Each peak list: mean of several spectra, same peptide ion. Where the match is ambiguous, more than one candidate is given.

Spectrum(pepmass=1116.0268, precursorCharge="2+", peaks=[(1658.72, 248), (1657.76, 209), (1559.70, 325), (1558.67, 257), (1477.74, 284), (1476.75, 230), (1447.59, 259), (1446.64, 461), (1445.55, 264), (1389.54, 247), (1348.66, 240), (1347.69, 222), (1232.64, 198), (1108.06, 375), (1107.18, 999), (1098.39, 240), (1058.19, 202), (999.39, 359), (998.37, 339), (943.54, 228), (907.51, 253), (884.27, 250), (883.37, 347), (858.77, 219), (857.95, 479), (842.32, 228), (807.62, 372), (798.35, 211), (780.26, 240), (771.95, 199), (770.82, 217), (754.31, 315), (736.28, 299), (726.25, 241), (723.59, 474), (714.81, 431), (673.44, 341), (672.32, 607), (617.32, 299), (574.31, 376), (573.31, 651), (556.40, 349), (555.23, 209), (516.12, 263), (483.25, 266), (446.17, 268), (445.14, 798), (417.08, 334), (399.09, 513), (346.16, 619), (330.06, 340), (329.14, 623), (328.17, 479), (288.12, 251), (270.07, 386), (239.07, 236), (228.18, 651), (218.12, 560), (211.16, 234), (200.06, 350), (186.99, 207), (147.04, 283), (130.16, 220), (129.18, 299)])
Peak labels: 147.04 (y1 +K), 218.12 (y2 +A), 346.16 (y3 +Q), 445.14 (y4 +V), 573.31 (y5 +Q), 672.32 (y6 +V), 1348.66 (y12), 1477.74 (y13 +E), 186.99 (b2 +DA), 288.12 (b3 +T), 417.08 (b4 +E), 516.12 (b5 +V), 754.31 (b7 +TH), 883.37 (b8 +E), 998.37 (b9 +D), 1389.54 (b12 +FN(deam)E), 1446.64 (b13 +G), 1559.70 (b14 +I), 780.26 (b14++), 1658.72 (b15 +V), 943.54 (b17++ +QV), 200.06 (y2-H2O), 328.17 (y3-H2O), 329.14 (y3-NH3), 555.23 (y5-H2O), 270.07 (b3-H2O), 399.09 (b4-H2O), 736.28 (b7-H2O), 726.25 (a7), 617.32 (b6 or y11++), 1107.18 (precursor-H2O++), 446.17 (y4 13C), 673.44 (y6 13C), 884.27 (b8 13C), 1447.59 (b13 13C)
Best candidate: DATEVTHEDFN(deam)EGIVQVQAK
Estimated confidence: 0.99
Modified residues: deamidation on N11
Chemical formula: C95H147N25O37
Backbone bonds with an ion: 15 of 19
Stretches of unproven order: D1-A2, T6-H7, F10-E12

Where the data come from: Sample: Zea mays. Fragmented by HCD. Low-resolution MS/MS; allow 0.5 m/z on fragment masses.